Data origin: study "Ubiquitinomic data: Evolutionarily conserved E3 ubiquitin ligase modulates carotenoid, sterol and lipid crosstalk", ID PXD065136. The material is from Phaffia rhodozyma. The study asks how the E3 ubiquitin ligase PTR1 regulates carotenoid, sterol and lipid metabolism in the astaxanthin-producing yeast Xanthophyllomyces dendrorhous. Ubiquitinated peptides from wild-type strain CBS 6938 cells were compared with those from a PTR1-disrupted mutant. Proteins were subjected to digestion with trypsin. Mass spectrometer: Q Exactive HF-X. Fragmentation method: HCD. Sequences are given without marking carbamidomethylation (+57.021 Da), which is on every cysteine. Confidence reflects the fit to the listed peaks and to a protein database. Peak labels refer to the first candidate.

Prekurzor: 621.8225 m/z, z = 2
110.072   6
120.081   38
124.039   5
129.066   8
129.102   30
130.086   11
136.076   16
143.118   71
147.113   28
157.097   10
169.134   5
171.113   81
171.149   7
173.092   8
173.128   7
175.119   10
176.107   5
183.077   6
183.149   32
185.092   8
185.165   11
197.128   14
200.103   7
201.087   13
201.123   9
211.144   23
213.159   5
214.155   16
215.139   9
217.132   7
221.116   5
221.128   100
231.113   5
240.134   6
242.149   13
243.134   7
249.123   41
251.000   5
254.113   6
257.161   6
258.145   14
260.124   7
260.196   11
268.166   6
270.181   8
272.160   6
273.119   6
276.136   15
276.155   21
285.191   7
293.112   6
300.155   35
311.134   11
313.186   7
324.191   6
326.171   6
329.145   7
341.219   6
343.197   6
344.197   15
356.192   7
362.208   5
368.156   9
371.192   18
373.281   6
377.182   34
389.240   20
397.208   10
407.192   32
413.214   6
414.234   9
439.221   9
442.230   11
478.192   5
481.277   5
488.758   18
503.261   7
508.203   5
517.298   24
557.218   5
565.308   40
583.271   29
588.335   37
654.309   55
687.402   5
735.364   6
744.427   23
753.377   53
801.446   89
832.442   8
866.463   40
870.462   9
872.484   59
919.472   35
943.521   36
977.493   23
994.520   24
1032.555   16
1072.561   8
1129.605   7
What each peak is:
147.113  y1
276.155  y2
439.221  y3
583.271  y5
654.309  y6
753.377  y7
866.463  y8
994.520  y9
249.123  b2
377.182  b3
129.102  y1-18
130.086  y1-17
258.145  y2-18
735.364  y7-18
977.493  y9-17
488.758  y9-18^2
231.113  b2-18
221.128  a2
341.219  int. QIV
120.081  immonium F
136.076  immonium Y
Leading candidate: TFQIVAGSYEK, almost certain, 99%
Formula: C57H87N13O18
Monoisotopic mass: 1241.6292 Da
Error: +1.0 ppm
Explained intensity: 34%
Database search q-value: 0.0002
Protein: WD40 repeat-containing protein (A0A0F7SQ34)
Residues: 144-154
Measured neutral mass: 1241.630 Da
Order not shown by the fragments: T1-F2, G7-S8
Probable co-eluting peptide: GLEAAGGVAGALEK (2+), giving b2 171.113, b3 300.155, b4 371.192, y3 389.240, b5 442.230, y5 517.298, y6 588.335, y7 687.402, y8 744.427, y9 801.446, y10 872.484, y11 943.521, y12 1072.561